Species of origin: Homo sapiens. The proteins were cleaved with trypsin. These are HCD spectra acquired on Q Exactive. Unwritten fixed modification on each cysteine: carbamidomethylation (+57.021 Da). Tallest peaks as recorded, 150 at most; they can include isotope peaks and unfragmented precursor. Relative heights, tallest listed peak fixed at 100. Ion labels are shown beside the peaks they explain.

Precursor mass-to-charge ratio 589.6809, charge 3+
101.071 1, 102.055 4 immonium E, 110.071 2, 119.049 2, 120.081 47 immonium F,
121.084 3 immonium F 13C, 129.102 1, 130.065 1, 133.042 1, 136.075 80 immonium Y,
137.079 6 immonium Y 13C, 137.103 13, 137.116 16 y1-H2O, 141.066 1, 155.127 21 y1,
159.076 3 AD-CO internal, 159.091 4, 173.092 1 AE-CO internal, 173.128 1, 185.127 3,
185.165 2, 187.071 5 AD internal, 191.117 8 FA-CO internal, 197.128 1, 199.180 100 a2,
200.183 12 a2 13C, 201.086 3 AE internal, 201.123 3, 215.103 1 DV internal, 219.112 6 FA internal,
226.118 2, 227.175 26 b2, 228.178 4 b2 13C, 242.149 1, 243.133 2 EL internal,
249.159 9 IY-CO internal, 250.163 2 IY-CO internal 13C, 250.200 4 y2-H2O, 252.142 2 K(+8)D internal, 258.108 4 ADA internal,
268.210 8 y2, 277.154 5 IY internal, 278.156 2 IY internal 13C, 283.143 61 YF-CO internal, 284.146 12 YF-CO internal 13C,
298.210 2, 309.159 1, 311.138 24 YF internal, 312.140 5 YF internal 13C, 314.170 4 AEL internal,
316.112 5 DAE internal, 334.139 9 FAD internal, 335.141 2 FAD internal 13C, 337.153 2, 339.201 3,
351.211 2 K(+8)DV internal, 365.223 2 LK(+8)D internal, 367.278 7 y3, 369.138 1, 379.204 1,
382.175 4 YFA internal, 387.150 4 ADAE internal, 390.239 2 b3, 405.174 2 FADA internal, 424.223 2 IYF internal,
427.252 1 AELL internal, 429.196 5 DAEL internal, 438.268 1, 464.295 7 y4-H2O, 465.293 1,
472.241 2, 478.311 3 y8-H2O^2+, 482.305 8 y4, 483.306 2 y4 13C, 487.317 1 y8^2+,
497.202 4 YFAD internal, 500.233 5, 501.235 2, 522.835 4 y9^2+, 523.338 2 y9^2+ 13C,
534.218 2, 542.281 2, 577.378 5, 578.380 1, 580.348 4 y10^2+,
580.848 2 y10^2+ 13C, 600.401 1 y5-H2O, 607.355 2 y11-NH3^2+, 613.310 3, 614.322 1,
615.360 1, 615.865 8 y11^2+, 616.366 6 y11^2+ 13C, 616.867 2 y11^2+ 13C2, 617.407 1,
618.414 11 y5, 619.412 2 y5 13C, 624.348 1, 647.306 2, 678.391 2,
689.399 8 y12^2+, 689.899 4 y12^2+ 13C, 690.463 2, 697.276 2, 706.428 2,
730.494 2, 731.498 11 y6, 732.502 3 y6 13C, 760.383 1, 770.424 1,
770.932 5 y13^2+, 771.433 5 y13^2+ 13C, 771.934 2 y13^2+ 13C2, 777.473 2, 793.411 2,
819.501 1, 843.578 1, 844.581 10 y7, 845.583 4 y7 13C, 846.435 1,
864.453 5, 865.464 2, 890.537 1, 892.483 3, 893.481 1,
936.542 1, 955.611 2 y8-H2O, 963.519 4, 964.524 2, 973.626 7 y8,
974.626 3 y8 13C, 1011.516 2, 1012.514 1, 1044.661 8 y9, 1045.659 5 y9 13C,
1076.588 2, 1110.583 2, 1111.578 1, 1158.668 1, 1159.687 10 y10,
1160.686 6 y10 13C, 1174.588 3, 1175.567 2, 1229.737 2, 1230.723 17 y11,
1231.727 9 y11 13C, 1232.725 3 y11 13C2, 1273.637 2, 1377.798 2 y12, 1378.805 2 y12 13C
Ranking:
  IIYFADAELLK(+8)DVLK(+8) - 99%
Molecular formula: C72[13C]12H135N13[15N]4O23; Calculated monoisotopic mass: 1766.0201 Da; Precursor error: +0.5 ppm; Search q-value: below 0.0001; Measured neutral mass: 1766.021 Da